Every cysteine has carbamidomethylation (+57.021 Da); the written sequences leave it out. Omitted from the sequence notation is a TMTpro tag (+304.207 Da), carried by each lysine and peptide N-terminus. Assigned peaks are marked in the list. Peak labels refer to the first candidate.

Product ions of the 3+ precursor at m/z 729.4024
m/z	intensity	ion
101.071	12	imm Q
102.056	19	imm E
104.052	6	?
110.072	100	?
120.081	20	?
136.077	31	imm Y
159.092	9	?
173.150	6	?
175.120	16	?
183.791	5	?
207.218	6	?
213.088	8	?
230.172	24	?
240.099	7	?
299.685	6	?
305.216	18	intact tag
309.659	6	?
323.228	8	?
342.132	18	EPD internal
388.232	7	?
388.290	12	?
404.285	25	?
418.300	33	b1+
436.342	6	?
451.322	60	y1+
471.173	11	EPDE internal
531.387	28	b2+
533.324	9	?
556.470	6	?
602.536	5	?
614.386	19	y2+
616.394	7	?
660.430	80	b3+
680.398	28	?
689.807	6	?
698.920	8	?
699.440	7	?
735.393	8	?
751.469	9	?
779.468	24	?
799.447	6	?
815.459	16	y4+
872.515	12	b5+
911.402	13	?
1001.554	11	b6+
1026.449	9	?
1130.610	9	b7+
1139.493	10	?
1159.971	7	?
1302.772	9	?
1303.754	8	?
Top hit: LLEPDEEQLSNYK
Estimated confidence: confident
Molecular formula: C85[13C]14H158N18[15N]4O32; Monoisotopic mass: 2185.1764 Da; Intensity explained: 45%; Bond coverage: 9 of 12; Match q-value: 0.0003; Source protein: Junctophilin-3 (Jph3, Q9ET77); Organism: Mus musculus; Order not shown by the fragments: P4-D5, Q8-L9, S10-N11

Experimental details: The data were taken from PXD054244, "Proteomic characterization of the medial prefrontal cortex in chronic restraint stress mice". Source species: Mus musculus. Sample details: material: medial prefrontal cortex. Digestion: trypsin. Instrument for these spectra: Orbitrap Fusion Lumos.